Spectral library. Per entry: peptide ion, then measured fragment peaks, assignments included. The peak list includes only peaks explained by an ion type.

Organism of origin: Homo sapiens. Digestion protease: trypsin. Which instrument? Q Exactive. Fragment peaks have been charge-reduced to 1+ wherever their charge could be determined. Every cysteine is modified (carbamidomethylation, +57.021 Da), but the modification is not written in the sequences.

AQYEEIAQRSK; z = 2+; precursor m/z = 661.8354
183.0761	33	b2-NH3
200.1021	57	b2
234.1438	18	y2
335.1714	13	a3
589.3441	36	y5
685.3976	8	y6-NH3
702.4308	24	y6
831.4754	37	y7
960.5148	37	y8
1123.5850	100	y9
Conf.: 99%

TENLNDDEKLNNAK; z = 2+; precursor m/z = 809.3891
200.1393	40	y2-H2O
203.1027	60	a2
213.0869	6	b2-H2O
218.1497	16	y2
226.0822	9	EN-H2O internal
228.1345	19	NL internal
229.0926	7	NN internal
230.0772	8	ND internal
231.0977	100	b2
244.0927	10	EN internal
300.1290	6	NNA internal
315.1656	9	y3-NH3
327.1302	10	b3-H2O
332.1922	15	y3
345.1405	68	b3
429.2093	9	y4-NH3
446.2358	43	y4
474.1450	11	NDDE internal
542.2966	7	y5-NH3
559.3205	55	y5
670.3887	7	y6-NH3
687.4182	19	y6
816.4601	23	y7
931.4877	22	y8
1029.4958	13	y9-NH3
1046.5156	35	y9
1143.5331	42	y10-NH3
1160.5564	84	y10
1273.6453	13	y11
1370.6581	5	y12-NH3
1387.6831	7	y12
Conf.: 99%

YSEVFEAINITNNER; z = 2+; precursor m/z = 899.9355
199.0711	11	SE-H2O internal
201.1228	9	EV-CO internal
217.0820	15	SE internal
223.1074	13	a2
228.1349	7	IN internal
229.1161	7	EV internal
233.0920	36	b2-H2O
247.1439	5	VF internal
249.1224	7	FE-CO internal
251.1023	14	b2
277.1182	17	FE internal
298.1399	6	SEV-H2O internal
304.1614	8	y2
316.1506	12	SEV internal
348.1560	15	FEA internal
362.1346	43	b3-H2O
376.1878	5	EVF internal
380.1451	20	b3
418.2052	5	y3
515.2235	7	y4-NH3
532.2473	13	y4
616.2724	9	y5-NH3
633.2964	37	y5
746.3802	18	y6
843.3984	14	y7-NH3
860.4229	74	y7
973.5067	59	y8
1044.5426	75	y9
1173.5887	63	y10
1303.6400	9	y11-NH3
1320.6571	100	y11
1419.7227	17	y12
Conf.: 99%

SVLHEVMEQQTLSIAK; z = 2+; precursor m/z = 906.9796
187.1080	21	b2
201.1236	17	y2-NH3
218.1499	46	y2
223.1556	17	LH-CO internal
239.1136	19	HE-CO internal
251.1499	41	LH internal
267.1091	40	HE internal
348.1669	24	HEV-H2O internal
366.1782	17	HEV internal
380.1940	42	LHE internal
409.2561	40	a4
418.2661	44	y4
437.2518	47	b4
538.3007	17	a5
566.2942	100	b5
632.4018	19	y6
665.3619	66	b6
796.4029	45	b7
925.4470	41	b8
1017.5617	16	y9
1053.5096	39	b9
1148.6018	33	y10
1181.5645	19	b10
1247.6672	49	y11
1264.5939	19	b11-H2O
1282.6154	19	b11
1376.7140	44	y12
1513.7672	28	y13
Conf.: 99%